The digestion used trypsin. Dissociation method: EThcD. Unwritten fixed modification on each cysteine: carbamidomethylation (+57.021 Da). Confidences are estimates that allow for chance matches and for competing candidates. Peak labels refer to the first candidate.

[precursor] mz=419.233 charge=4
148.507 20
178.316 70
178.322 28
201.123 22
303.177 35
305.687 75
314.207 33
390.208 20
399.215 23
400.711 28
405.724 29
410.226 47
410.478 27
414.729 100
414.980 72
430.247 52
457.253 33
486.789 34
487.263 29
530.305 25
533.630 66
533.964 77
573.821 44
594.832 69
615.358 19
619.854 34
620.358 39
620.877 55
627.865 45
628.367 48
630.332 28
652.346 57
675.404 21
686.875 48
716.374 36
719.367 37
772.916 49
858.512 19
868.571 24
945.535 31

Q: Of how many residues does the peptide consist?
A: 14 residues.

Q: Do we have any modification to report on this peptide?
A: None to report.

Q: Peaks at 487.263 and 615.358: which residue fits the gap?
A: Difference 128.095, in line with lysine (K) (residue mass 128.095).

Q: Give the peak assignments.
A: {"430.247": "y7^2+", "486.789": "y8^2+", "530.305": "y9^2+", "573.821": "y10^2+", "487.263": "z4", "615.358": "z5", "630.332": "z11^2+", "686.875": "z12^2+", "303.177": "c2", "719.367": "c6", "945.535": "c8", "594.832": "c10^2+", "652.346": "c11^2+", "716.374": "c12^2+", "772.916": "c13^2+", "399.215": "b7-H2O^2+", "414.729": "prec-H2O^4+", "414.980": "prec-NH3^4+", "201.123": "int SL", "314.207": "int SLL"}

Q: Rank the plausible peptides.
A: ERLESSLLDKDQLK (0.99)

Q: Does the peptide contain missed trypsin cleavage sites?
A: Missed after R2 and K10; count 2.

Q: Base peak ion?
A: m/z 414.729 = prec-H2O^4+; the whole peptide after loss of water.

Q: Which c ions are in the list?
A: c2, c6, c8, c10, c11, c12 and c13.